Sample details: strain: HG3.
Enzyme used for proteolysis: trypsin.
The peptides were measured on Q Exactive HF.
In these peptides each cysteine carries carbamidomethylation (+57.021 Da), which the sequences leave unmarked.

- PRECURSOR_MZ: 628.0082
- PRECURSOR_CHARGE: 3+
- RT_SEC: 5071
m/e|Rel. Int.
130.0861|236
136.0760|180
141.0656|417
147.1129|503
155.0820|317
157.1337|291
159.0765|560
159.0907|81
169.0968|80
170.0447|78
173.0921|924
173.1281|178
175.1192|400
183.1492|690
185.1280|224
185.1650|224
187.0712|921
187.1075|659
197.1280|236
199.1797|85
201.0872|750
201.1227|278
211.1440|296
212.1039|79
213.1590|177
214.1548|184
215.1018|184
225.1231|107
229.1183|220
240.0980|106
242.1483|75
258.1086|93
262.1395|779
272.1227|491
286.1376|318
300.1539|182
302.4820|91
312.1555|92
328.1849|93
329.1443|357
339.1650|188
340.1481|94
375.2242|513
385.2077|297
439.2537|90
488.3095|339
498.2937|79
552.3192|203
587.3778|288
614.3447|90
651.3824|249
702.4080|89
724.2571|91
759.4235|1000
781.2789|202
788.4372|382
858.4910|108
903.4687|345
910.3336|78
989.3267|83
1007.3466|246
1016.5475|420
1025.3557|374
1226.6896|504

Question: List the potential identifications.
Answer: AEQLDVPILDHVYITR, very strong

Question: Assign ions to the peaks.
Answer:
175.12  y1 +R
552.32  y4 +YIT
651.38  y5 +V
788.44  y6 +H
903.47  y7 +D
1016.55  y8 +L
1226.69  y10 +PI
201.09  b2 +AE
329.14  b3 +Q
173.09  a2
312.16  internal-DVP
328.18  internal-LDV
439.25  internal-PILD
136.08  immonium Y

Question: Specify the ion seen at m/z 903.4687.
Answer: m/z 903.4687 corresponds to y7, i.e. the last 7 residues (DHVYITR), charge 1+.